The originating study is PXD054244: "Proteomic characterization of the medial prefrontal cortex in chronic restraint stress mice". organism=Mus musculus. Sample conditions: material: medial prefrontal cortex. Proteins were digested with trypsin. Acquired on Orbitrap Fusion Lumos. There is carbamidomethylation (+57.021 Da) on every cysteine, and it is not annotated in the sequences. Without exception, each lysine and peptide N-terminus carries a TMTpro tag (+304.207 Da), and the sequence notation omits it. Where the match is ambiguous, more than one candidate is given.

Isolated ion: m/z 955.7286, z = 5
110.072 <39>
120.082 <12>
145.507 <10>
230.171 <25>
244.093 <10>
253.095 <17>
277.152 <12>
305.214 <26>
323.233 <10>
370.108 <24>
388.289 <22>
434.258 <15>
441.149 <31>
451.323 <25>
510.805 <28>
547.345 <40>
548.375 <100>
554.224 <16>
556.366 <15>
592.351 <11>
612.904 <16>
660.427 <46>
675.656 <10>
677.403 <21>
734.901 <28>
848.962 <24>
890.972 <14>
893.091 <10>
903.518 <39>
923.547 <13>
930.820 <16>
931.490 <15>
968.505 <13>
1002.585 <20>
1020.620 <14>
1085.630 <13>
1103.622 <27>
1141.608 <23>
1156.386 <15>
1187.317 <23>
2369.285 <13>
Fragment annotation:
ion	m/z
y1 +K	451.323
y2 +P	548.375
y4^2 +MK	556.366
y5^2 +L	612.904
b1 +E	434.258
b2 +I	547.345
b3 +I	660.427
b5 +QD	903.518
b6 +V	1002.585
b7 +T	1103.622
b10^2 +LHD	734.901
b12^2 +LD	848.962
b23^3	930.820
b24^3 +I	968.505
b7-H2O	1085.630
internal-QD	244.093
internal-HD	253.095
immonium H	110.072
cleaved tag	305.214
Interpretation: EIIQDVTLHDLDVANARPQGGQDILSMMGQLMKPK - good
Mass error: +5.5 ppm; Share of listed intensity explained: 59%; From protein: RuvB-like 1 (Ruvbl1, P60122); Species: Mus musculus; Observed mass: 4773.607 Da